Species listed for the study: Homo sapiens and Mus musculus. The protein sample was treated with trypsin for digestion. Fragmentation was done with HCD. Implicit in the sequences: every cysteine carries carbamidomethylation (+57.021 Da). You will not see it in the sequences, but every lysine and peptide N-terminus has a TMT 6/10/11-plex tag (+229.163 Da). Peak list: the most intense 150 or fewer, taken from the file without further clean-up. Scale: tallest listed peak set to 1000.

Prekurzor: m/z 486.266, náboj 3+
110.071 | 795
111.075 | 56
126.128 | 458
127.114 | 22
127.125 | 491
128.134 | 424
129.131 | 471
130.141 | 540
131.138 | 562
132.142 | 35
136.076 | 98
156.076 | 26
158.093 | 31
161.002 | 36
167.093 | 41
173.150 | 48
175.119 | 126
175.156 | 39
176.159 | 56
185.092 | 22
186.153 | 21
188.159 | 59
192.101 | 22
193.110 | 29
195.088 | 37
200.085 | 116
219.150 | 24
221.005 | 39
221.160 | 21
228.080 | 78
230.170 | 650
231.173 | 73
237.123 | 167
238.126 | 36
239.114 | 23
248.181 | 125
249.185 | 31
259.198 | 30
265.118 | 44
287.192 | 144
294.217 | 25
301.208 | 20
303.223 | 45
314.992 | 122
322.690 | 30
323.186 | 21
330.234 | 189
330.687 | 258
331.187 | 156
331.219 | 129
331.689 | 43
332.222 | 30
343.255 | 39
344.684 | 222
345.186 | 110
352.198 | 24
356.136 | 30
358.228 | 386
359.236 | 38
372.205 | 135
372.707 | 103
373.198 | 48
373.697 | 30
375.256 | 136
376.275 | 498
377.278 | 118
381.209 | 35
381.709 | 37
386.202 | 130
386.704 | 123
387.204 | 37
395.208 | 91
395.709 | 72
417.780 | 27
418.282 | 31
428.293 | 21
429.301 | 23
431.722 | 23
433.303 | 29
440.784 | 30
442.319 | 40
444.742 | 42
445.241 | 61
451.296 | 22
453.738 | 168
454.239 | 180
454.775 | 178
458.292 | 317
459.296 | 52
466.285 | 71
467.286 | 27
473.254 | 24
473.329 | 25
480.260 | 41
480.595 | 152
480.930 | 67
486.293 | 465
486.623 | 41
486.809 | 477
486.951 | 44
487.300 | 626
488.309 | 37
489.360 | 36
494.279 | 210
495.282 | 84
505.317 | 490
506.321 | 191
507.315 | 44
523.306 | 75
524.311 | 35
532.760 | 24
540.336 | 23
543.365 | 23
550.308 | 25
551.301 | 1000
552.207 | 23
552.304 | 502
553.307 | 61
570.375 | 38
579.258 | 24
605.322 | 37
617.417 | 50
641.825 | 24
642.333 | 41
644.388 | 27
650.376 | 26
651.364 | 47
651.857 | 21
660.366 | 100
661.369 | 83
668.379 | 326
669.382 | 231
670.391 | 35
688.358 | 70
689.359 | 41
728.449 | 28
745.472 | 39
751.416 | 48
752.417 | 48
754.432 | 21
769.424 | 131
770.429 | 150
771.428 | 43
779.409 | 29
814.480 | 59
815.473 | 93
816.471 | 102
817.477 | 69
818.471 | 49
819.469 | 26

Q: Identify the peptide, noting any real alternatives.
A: TYGHTYEK 0.99

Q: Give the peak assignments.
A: 110.071: imm(H), 111.075: imm(H) M+1, 126.128: tag reporter, 127.125: tag reporter, 128.134: tag reporter, 129.131: tag reporter, 130.141: tag reporter, 131.138: tag reporter, 132.142: tag reporter M+1, 136.076: imm(Y), 167.093: GH-CO internal, 195.088: GH internal, 230.170: whole tag, 231.173: whole tag M+1, 237.123: TY-CO internal, 238.126: TY-CO internal M+1, 239.114: HT internal, 265.118: TY internal, 303.223: a1, 331.219: b1, 332.222: b1 M+1, 344.684: b4++, 345.186: b4++ M+1, 376.275: y1, 377.278: y1 M+1, 386.202: b5-H2O++, 386.704: b5-H2O++ M+1, 387.204: b5-H2O++ M+2, 395.208: b5++, 395.709: b5++ M+1, 444.742: y5-H2O++, 466.285: a2, 467.286: a2 M+1, 473.254: y6-H2O++, 480.260: prec-H2O+++, 494.279: b2, 495.282: b2 M+1, 505.317: y2, 506.321: y2 M+1, 523.306: a3, 524.311: a3 M+1, 551.301: b3, 552.304: b3 M+1, 553.307: b3 M+2, 650.376: y3-H2O, 660.366: a4, 661.369: a4 M+1, 668.379: y3, 669.382: y3 M+1, 670.391: y3 M+2, 688.358: b4, 689.359: b4 M+1, 751.416: y4-H2O, 769.424: y4

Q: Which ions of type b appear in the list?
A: b1, b2, b3, b4 and b5.

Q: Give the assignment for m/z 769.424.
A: It is y4 at m/z 769.424: the last 4 residues (TYEK), charge 1+.

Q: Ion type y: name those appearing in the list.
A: y1, y2, y3 and y4.

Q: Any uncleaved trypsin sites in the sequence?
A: None present.